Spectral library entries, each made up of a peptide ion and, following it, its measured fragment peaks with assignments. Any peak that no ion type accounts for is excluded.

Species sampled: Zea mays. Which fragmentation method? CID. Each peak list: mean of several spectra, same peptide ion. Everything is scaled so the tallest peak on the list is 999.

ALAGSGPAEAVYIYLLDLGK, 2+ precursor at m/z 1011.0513
432.243 310 y(4)
457.231 562 b(6)
545.318 429 y(5)
625.319 866 b(8)
631.299 193 int. PAEAVY
658.406 439 y(6)
754.360 317 b(9)
821.468 501 y(7)
854.951 340 y(16)++
883.461 441 y(17)++
883.966 607 y(17)++ M+1
910.473 294 y(18)-NH3++
918.982 661 y(18)++
919.481 999 y(18)++ M+1
924.473 571 b(11)
934.551 595 y(8)
1002.527 473 p-NH3++
1097.613 590 y(9)
1200.618 196 b(13)
1267.708 473 y(11)
Match probability: 99%

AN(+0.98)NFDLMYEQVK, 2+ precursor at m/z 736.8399
230.072 69 int. N(+0.98)N
246.176 44 y(2)
273.115 51 a(3)
301.107 294 b(3)
356.222 56 y(3)-H2O
357.206 71 y(3)-NH3
374.232 131 y(3)
420.179 221 a(4)
448.176 142 b(4)
485.264 53 y(4)-H2O
490.221 63 int. NFDL
492.163 80 int. N(+0.98)NFD
503.273 340 y(4)
520.230 33 int. YEQV
545.189 81 b(5)-H2O
546.173 228 b(5)-NH3
552.203 56 int. MYEQ
563.200 260 b(5)
643.795 55 y(10)++
648.287 98 a(6)
658.271 74 b(6)-H2O
659.258 150 b(6)-NH3
666.335 857 y(5)
676.281 184 b(6)
727.823 66 p-H2O++
728.317 147 p-NH3++
728.818 152 p-NH3++ M+1
789.307 45 b(7)-H2O
790.295 89 b(7)-NH3
797.373 999 y(6)
807.324 100 b(7)
910.457 645 y(7)
970.386 66 b(8)
1025.483 777 y(8)
1172.548 287 y(9)
1286.592 62 y(10)
1287.593 64 y(10) M+1
Match probability: 85%
Lower-ranked matches: ANN(+0.98)FDLMYEQVK (10%)

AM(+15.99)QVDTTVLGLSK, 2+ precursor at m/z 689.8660
219.076 79 b(2)
347.131 348 b(3)
404.240 177 y(4)
446.198 223 b(4)
517.324 258 y(5)
571.811 111 y(11)-H2O++
572.316 146 y(11)-NH3++
580.819 163 y(11)++
616.394 131 y(6)
654.336 230 y(12)++
657.856 492 p-CH4SO++
658.348 784 p-CH4SO++ M+1
662.262 87 b(6)
680.854 118 p-H2O++
681.344 222 p-NH3++
717.440 318 y(7)
818.485 312 y(8)
834.393 97 a(8)
844.375 66 b(8)-H2O
845.372 67 b(8)-NH3
862.387 107 b(8)
933.512 999 y(9)
1014.547 94 y(10)-H2O
1032.578 539 y(10)
1143.621 127 y(11)-NH3
1160.630 509 y(11)
Match probability: 99%

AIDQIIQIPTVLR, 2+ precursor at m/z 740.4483
244.087 81 int. DQ
288.198 33 y(2)
300.150 69 b(3)
387.265 28 y(3)
400.212 52 a(4)
411.179 35 b(4)-NH3
428.207 463 b(4)
483.285 21 int. QIIQ
488.312 34 y(4)
513.296 205 a(5)
523.279 42 b(5)-H2O
524.264 106 b(5)-NH3
541.290 507 b(5)
568.337 42 y(5)-NH3
581.861 39 y(10)-H2O++
585.363 993 y(5)
590.866 38 y(10)++
626.376 50 a(6)
637.348 43 b(6)-NH3
654.372 216 b(6)
698.446 476 y(6)
754.434 21 a(7)
765.404 46 b(7)-NH3
782.429 228 b(7)
808.492 24 y(7)-H2O
809.478 63 y(7)-NH3
826.503 876 y(7)
878.489 32 b(8)-NH3
895.513 169 b(8)
922.561 52 y(8)-NH3
939.585 999 y(8)
1035.643 21 y(9)-NH3
1052.668 260 y(9)
1180.725 39 y(10)
1278.724 23 y(11)-NH3
1295.752 64 y(11)
Match probability: 99%

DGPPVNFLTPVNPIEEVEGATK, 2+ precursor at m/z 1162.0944
376.213 106 y(4)
466.222 228 b(5)
505.253 119 y(5)
580.263 208 b(6)
709.322 104 b(7)-H2O
710.307 162 b(7)-NH3
727.330 476 b(7)
733.362 107 y(7)
812.417 97 a(8)
822.404 106 b(8)-H2O
823.394 183 b(8)-NH3
840.414 637 b(8)
862.403 130 y(8)
923.449 218 b(9)-H2O
941.459 999 b(9)
1072.538 180 y(10)
1076.054 258 y(20)++
1137.575 95 b(11)
1153.073 170 p-H2O++
1186.583 144 y(11)
1382.700 378 y(13)
1483.748 139 y(14)
Match probability: 99%